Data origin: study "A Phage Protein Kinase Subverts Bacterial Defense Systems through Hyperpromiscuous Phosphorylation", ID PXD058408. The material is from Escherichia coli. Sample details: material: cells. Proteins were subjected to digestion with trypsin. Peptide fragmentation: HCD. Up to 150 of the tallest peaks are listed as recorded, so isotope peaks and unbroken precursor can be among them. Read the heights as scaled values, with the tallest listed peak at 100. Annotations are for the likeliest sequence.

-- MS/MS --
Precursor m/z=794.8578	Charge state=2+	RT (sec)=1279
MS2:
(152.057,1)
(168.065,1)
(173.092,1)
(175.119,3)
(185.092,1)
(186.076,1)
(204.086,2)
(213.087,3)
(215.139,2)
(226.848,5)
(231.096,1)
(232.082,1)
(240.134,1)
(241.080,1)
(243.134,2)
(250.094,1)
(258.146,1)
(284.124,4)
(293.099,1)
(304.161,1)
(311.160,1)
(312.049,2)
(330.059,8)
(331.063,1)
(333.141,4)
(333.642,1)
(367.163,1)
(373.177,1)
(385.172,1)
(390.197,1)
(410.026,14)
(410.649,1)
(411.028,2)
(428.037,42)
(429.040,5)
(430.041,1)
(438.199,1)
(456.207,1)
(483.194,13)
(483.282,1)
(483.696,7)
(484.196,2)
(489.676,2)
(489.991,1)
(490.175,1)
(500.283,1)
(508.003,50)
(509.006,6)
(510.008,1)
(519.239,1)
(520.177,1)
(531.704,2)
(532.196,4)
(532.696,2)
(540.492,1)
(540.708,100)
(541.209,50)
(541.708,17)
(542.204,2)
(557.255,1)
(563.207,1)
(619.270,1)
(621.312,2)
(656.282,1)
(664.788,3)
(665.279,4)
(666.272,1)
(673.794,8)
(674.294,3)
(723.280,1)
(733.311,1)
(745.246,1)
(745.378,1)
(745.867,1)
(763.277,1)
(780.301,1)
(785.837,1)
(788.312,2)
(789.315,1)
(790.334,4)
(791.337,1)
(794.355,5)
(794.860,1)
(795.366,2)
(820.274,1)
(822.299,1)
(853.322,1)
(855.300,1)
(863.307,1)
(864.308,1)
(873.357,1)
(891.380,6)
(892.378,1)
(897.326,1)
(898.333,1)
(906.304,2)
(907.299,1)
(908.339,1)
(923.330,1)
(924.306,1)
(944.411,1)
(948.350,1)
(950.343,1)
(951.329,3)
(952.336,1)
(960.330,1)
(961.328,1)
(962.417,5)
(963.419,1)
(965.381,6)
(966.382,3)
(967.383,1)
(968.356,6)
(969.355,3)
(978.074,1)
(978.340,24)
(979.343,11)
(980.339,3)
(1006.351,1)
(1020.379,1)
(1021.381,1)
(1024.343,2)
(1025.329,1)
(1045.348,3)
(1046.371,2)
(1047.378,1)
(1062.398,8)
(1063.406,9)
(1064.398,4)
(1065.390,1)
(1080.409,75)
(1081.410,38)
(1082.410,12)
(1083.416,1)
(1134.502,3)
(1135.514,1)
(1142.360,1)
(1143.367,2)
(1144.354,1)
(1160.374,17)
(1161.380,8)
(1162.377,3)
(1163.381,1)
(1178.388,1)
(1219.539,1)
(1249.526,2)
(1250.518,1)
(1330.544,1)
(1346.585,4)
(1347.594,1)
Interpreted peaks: y(3) at 390.197, y(5) at 619.270, y(6) at 733.311, y(7) at 790.334, y(8) at 891.380, y(9) at 962.417, y(11) at 1134.502, y(12) at 1249.526, y(13) at 1346.585, y(13)++ at 673.794, b(2) at 243.134, y(2)-H2O at 258.146, y(9)-H2O at 944.411, y(13)-H2O++ at 664.788, y(13)-NH3++ at 665.279, a(2) at 215.139, p++ at 794.860, y(13)++ isotope at 674.294, y(7) isotope at 791.337, p++ isotope at 795.366, y(8) isotope at 892.378, y(9) isotope at 963.419, y(11) isotope at 1135.514, y(12) isotope at 1250.518, y(13) isotope at 1347.594
Suggested sequence: LEPDATATGNNDNEK [very likely]
Mass error: -0.1 ppm; Bond coverage: 9 of 14; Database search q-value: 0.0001; Source protein: Phosphotransferase RcsD (rcsD, P39838); Protein positions: 250-264; Organism: Escherichia coli; Observed mass: 1587.701 Da